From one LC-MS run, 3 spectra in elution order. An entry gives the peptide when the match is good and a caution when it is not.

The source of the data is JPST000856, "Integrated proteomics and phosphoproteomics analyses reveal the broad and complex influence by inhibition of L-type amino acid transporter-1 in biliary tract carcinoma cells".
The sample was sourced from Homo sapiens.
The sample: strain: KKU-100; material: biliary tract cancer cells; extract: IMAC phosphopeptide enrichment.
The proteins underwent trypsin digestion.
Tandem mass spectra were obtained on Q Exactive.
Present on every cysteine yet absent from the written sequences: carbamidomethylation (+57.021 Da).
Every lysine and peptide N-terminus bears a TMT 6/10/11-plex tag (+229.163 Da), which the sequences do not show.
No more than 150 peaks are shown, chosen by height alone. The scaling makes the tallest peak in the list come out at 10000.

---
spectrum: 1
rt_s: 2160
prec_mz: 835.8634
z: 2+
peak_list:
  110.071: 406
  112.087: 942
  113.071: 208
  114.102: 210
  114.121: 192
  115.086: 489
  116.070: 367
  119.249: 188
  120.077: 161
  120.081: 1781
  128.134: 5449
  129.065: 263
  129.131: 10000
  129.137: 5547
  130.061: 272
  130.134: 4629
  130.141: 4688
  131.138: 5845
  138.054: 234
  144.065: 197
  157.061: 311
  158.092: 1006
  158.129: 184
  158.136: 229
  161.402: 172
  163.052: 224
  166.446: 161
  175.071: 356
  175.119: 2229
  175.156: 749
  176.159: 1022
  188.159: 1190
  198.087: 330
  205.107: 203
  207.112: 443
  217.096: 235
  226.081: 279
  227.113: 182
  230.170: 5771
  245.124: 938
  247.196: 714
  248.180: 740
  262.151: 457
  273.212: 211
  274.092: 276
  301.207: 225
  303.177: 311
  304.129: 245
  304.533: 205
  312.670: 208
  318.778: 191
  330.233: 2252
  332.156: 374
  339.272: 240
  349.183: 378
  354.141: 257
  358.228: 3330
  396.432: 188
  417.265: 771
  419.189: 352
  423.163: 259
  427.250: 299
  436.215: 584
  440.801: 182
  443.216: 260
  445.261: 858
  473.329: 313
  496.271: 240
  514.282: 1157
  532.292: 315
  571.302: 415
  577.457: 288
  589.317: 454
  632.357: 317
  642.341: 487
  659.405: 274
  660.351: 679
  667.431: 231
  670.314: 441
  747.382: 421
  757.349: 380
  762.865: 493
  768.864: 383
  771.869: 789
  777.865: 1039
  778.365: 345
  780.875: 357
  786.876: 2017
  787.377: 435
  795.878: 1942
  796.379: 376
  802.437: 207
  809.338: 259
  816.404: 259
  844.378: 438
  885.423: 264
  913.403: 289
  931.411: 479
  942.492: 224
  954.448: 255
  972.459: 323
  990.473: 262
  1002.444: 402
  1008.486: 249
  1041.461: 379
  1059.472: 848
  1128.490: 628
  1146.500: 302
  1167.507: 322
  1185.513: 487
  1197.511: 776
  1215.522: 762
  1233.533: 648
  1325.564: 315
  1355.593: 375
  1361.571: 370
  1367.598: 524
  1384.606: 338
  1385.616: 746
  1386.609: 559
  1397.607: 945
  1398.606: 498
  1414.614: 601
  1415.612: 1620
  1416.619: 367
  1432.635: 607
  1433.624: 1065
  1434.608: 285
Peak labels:
129.131 reporter ion
131.138 reporter ion
230.170 intact tag
129.137 reporter ion
128.134 reporter ion
130.141 reporter ion
130.134 reporter ion
358.228 b(1)+
330.233 a(1)+
175.119 y(1)+
786.876 p-H3PO4++
120.081 immonium F
514.282 b(3)-H3PO4+
158.092 y(1)-NH3+
112.087 immonium R-NH3
245.124 y(2)-NH3+
445.261 b(2)+
1059.472 y(11)+
417.265 a(2)+
1215.522 y(13)-H3PO4+
1128.490 y(12)-H3PO4+
436.215 y(4)+
642.341 b(5)-H3PO4+
931.411 y(9)+
262.151 y(2)+
670.314 y(6)+
844.378 y(8)+
787.377 p-H3PO4++ isotope
571.302 b(4)-H3PO4+
1002.444 y(10)+
757.349 y(7)+
1041.461 y(11)-H2O+
349.183 y(3)+
332.156 y(3)-NH3+
175.071 internal-SS
419.189 y(4)-NH3+
157.061 internal-SS-H2O
427.250 b(2)-H2O+
913.403 y(9)-H2O+
129.065 internal-GA
990.473 b(9)-H3PO4+
816.404 b(7)-H3PO4+
809.338 b(6)-H2O+
Match: QSS[+79.9663]GASSSSFSSSR
Estimated probability: 0.75
Could also be: QSSGAS[+79.9663]SSSFSSSR 0.10; QSSGASS[+79.9663]SSFSSSR 0.05; QS[+79.9663]SGASSSSFSSSR 0.05
Same sequence; the site is what is uncertain.

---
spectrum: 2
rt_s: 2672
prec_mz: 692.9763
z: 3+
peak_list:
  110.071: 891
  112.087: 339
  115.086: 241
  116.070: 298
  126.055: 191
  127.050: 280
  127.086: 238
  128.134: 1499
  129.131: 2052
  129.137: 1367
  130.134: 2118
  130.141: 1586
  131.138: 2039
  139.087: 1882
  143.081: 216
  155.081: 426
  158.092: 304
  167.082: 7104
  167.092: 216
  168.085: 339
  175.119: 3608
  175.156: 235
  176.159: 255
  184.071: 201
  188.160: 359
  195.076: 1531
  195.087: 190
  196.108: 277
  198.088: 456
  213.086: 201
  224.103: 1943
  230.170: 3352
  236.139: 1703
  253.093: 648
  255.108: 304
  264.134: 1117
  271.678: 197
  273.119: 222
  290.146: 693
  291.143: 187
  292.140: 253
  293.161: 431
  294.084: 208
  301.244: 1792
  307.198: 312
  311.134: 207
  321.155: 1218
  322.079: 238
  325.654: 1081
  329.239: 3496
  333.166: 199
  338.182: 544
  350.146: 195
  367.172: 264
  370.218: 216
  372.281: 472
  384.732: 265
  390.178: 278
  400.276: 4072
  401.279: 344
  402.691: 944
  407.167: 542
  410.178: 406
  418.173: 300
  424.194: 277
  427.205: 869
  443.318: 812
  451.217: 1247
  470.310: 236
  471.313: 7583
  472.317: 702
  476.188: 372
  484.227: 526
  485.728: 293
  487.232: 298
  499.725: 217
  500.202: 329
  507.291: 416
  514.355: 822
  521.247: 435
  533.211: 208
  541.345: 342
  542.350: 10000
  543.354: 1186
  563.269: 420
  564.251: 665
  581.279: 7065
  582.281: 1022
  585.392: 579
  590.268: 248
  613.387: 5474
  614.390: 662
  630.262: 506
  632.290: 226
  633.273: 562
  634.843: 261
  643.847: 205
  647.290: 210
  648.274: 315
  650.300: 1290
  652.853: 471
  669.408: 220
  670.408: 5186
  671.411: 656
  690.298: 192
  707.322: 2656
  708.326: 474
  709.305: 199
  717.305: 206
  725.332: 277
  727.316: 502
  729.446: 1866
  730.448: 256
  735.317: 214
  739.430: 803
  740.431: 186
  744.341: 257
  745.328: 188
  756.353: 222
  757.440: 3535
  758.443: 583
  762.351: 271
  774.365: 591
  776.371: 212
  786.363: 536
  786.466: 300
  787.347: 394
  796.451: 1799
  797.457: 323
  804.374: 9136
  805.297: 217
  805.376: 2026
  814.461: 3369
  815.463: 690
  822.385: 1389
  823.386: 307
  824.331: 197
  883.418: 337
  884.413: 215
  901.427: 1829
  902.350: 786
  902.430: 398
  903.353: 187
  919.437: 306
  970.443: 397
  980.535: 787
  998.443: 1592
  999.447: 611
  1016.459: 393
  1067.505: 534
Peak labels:
542.350 b(4)+
804.374 y(8)-H3PO4+
471.313 b(3)+
581.279 y(5)+
613.387 b(5)+
670.408 b(6)+
400.276 b(2)+
175.119 y(1)+
757.440 b(7)+
329.239 b(1)+
814.461 b(8)+
230.170 intact tag
707.322 y(7)-H3PO4+
130.134 reporter ion
129.131 reporter ion
131.138 reporter ion
805.376 y(8)-H3PO4+ isotope
729.446 a(7)+
901.427 y(9)-H3PO4+
796.451 b(8)-H2O+
301.244 a(1)+
130.141 reporter ion
128.134 reporter ion
129.137 reporter ion
650.300 y(6)-H3PO4+
451.217 y(9)-H3PO4++
543.354 b(4)+ isotope
325.654 y(6)-H3PO4++
582.281 y(5)+ isotope
402.691 y(8)-H3PO4++
110.071 immonium H
427.205 y(3)+
514.355 a(4)+
443.318 a(3)+
739.430 b(7)-H2O+
980.535 b(10)-H3PO4+
902.350 y(8)+
472.317 b(3)+ isotope
290.146 y(2)+
815.463 b(8)+ isotope
564.251 y(5)-NH3+
614.390 b(5)+ isotope
671.411 b(6)+ isotope
253.093 internal-HD
758.443 b(7)+ isotope
585.392 a(5)+
407.167 internal-PGHD
484.227 y(4)+
708.326 y(7)-H3PO4+ isotope
372.281 a(2)+
155.081 internal-GP
563.269 y(5)-H2O+
410.178 y(3)-NH3+
902.430 y(9)-H3PO4+ isotope
401.279 b(2)+ isotope
112.087 immonium R-NH3
500.202 y(9)++
797.457 b(8)-H2O+ isotope
158.092 y(1)-NH3+
786.466 a(8)+
730.448 a(7)+ isotope
292.140 internal-PGH
115.086 internal-AA-CO
127.086 internal-GP-CO
322.079 internal-GPS[+79.9663]
273.119 y(2)-NH3+
805.297 y(7)+
167.092 internal-GH-CO
143.081 internal-AA
195.087 internal-GH
903.353 y(8)+ isotope
291.143 y(5)++
740.431 b(7)-H2O+ isotope
Match: VAAAAGSGPS[+79.9663]PPGS[+79.9663]PGHDR
Estimated probability: 0.99

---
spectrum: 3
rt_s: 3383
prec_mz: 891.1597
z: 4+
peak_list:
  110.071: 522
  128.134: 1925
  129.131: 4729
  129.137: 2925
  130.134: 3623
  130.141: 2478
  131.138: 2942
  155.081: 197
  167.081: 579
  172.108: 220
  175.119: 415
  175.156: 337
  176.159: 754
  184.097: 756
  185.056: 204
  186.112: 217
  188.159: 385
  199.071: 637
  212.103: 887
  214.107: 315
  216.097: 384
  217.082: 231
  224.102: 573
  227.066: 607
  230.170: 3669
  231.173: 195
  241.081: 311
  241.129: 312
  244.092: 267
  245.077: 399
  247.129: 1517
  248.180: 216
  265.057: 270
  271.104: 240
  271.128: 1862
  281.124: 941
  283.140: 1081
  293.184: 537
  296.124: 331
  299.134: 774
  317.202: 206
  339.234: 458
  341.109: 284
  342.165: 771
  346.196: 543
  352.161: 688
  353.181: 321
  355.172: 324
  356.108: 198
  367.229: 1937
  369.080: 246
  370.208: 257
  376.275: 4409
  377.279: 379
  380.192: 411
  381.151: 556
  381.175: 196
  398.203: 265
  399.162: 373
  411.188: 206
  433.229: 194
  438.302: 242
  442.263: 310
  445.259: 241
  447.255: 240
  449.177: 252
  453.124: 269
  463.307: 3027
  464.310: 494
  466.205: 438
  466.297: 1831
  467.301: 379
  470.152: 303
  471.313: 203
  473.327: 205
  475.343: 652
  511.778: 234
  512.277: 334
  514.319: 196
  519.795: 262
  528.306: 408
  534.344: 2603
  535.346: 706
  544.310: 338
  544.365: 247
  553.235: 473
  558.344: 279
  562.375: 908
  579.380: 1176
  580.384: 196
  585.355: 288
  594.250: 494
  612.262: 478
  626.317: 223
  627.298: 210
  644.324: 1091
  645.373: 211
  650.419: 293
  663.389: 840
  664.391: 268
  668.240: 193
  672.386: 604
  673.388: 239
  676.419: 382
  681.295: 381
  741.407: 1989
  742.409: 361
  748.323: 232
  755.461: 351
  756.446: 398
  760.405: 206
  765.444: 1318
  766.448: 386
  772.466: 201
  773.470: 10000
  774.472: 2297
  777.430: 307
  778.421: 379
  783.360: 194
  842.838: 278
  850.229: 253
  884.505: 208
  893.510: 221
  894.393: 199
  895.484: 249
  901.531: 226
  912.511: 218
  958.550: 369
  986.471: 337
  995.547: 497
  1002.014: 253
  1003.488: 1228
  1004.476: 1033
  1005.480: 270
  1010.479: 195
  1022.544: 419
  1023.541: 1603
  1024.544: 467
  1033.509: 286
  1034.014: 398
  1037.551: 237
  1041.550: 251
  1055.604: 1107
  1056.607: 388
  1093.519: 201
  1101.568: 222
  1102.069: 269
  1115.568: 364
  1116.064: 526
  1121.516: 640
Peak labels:
129.131 reporter ion
376.275 y(1)+
230.170 intact tag
130.134 reporter ion
463.307 y(2)+
131.138 reporter ion
129.137 reporter ion
534.344 y(3)+
130.141 reporter ion
367.229 b(1)+
128.134 reporter ion
466.297 b(2)+
765.444 b(5)+
579.380 b(3)+
663.389 y(4)+
535.346 y(3)+ isotope
110.071 immonium H
464.310 y(2)+ isotope
339.234 a(1)+
1022.544 b(7)+
1034.014 b(16)-H3PO4++ isotope
766.448 b(5)+ isotope
377.279 y(1)+ isotope
467.301 b(2)+ isotope
777.430 y(5)+
650.419 b(4)+
1033.509 b(16)-H3PO4++
664.391 y(4)+ isotope
438.302 a(2)+
447.255 b(6)++
511.778 b(7)++
626.317 b(9)-NH3++
893.510 b(6)+
645.373 y(4)-H2O+
760.405 y(5)-NH3+
580.384 b(3)+ isotope
231.173 intact tag isotope
Match: HVIADQEVM[+15.9949]ETNRVES[+79.9663]VEPS[+79.9663]ENEASK
Estimated probability: 0.65
Could also be: HVIADQEVM[+15.9949]ET[+79.9663]NRVESVEPS[+79.9663]ENEASK 0.25; HVIADQEVM[+15.9949]ET[+79.9663]NRVES[+79.9663]VEPSENEASK 0.10
Same sequence; the site is what is uncertain.